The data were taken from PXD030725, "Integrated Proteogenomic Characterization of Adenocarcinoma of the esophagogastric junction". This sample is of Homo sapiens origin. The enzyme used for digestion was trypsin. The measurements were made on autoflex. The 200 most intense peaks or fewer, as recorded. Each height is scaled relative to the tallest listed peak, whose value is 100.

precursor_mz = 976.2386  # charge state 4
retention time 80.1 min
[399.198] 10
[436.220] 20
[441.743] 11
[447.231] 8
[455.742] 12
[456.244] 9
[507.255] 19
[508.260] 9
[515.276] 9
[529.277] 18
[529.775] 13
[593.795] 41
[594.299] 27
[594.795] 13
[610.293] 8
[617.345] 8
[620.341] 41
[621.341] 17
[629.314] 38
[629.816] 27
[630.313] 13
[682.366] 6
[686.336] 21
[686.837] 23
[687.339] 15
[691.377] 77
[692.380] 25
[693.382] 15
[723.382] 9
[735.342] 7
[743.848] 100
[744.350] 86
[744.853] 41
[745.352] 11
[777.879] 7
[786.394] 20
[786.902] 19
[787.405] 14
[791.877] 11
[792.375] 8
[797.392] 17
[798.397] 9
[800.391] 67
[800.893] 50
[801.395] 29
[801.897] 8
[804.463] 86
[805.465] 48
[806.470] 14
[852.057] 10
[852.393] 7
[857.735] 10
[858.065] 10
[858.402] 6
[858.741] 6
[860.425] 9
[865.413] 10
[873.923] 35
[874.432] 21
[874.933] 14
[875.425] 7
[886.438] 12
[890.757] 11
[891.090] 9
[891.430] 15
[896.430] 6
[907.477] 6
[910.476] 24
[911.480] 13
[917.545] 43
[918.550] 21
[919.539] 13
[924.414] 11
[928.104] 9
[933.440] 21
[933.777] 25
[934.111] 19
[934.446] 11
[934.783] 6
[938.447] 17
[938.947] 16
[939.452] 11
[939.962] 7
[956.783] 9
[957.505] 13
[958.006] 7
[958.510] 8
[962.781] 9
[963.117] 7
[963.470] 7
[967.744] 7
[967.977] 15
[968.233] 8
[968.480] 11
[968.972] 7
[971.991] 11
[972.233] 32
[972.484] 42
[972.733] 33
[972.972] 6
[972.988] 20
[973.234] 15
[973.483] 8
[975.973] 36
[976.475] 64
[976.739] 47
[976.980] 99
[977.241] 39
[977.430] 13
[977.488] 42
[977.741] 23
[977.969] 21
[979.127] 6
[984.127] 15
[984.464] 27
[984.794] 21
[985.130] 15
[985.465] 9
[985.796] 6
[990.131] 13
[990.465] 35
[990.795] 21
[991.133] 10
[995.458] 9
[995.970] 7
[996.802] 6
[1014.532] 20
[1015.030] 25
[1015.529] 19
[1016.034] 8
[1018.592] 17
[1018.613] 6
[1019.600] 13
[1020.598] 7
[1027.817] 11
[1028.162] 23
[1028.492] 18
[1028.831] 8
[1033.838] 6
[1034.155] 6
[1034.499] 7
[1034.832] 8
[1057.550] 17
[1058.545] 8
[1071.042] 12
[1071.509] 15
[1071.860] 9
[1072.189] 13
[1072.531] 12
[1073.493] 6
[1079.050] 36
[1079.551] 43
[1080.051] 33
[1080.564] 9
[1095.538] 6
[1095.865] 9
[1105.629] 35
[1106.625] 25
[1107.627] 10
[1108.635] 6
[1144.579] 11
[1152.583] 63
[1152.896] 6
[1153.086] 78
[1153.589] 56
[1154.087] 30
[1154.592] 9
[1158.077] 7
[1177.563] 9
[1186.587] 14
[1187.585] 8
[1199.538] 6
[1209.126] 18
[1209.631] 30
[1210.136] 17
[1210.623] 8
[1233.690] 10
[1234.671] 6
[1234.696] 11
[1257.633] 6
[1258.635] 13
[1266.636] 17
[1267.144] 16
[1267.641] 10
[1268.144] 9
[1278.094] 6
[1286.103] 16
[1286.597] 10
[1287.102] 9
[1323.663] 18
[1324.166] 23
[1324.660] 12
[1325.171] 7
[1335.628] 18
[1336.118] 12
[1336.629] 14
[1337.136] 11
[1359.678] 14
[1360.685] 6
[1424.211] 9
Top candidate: YGVKPHDIFEANDLFENTNH(ox)TQVQ(-nh3)STLLALASMAK (prob. 0.75)
Fragment matches: b13++ 743.848, y8+ 804.463, b13++ isotope 744.350, y7+ 691.377, b14++ 800.391, b14++ isotope 800.893, y8+ isotope 805.465, y9+ 917.545, b10++ 593.795, y6+ 620.341, b13++ 2nd isotope 744.853, b11++ 629.314, y11+ 1105.629, b15++ 873.923, b14++ 2nd isotope 801.395, b10++ isotope 594.299, b11++ isotope 629.816, y7+ isotope 692.380, y11+ isotope 1106.625, b8+ 910.476, b12++ isotope 686.837, b12++ 686.336, b15++ isotope 874.432, y9+ isotope 918.550, y4+ 436.220, y5+ 507.255, b9++ 529.277, b7+ 797.392, y10+ 1018.592, b16++ 938.447, y6+ isotope 621.341, b9+ 1057.550, b16++ isotope 938.947, y7+ 2nd isotope 693.382, b12++ 2nd isotope 687.339, b15++ 2nd isotope 874.933, b10+ 1186.587, y8+ 2nd isotope 806.470, b9++ isotope 529.775, y10+ isotope 1019.600, b11++ 2nd isotope 630.313, b8+ isotope 911.480, b8++ 455.742, b16++ 2nd isotope 939.452, b13++ 3rd isotope 745.352, b14-NH3++ 791.877, b7++ 399.198, y11+ 2nd isotope 1107.627, b15-NH3++ 865.413, y5+ isotope 508.260, b8++ isotope 456.244, b7+ isotope 798.397, b17++ 995.458, b9+ isotope 1058.545, b14-NH3++ isotope 792.375, b14++ 3rd isotope 801.897, b10+ isotope 1187.585, int(PHDIF) 610.293, b8-NH3++ 447.231, y10+ 2nd isotope 1020.598, b13-NH3++ 735.342, b16++ 3rd isotope 939.962, b6+ 682.366, b11+ 1257.633, y11+ 3rd isotope 1108.635